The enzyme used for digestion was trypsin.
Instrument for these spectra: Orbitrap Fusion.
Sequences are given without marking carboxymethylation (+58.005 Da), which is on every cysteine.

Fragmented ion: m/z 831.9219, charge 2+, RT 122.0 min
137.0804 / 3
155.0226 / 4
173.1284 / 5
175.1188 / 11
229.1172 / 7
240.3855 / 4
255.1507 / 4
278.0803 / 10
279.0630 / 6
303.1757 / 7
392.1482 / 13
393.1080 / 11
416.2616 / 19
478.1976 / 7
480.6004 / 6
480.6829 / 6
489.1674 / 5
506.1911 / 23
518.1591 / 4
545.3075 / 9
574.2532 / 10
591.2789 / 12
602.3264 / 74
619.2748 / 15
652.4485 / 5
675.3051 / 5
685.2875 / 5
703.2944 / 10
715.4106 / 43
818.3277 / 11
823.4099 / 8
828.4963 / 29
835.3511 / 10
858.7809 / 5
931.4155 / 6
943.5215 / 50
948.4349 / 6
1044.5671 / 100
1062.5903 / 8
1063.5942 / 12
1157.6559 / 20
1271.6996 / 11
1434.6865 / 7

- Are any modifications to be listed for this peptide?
  Yes. Present: dioxidation on M3.

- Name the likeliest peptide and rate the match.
  IDM[Dioxidation]NLTDLLGELQR
Conf.: 90%

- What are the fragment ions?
  175.12 y1 | 229.12 b2 | 278.08 int M[Dioxidation]N | 279.06 int DM[Dioxidation] | 303.18 y2 | 392.15 b3 | 393.11 int DM[Dioxidation]N | 416.26 y3 | 478.20 a4 | 489.17 b4-17 | 506.19 b4 | 545.31 y4 | 591.28 a5 | 602.33 y5 | 619.27 b5 | 703.29 b6-17 | 715.41 y6 | 818.33 b7-17 | 823.41 prec-17(2+) | 828.50 y7 | 835.35 b7 | 931.42 b8-17 | 943.52 y8 | 948.43 b8 | 1044.57 y9 | 1157.66 y10 | 1271.70 y11

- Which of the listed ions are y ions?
  y1, y2, y3, y4, y5, y6, y7, y8, y9, y10 and y11.

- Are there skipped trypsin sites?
  None.

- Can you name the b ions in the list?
  b2, b3, b4, b5, b7 and b8.

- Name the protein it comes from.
  Protein transport protein SEC23 (SEC23B, F1SBH2), residues 238 to 251; number of other genes with the same peptide: 4.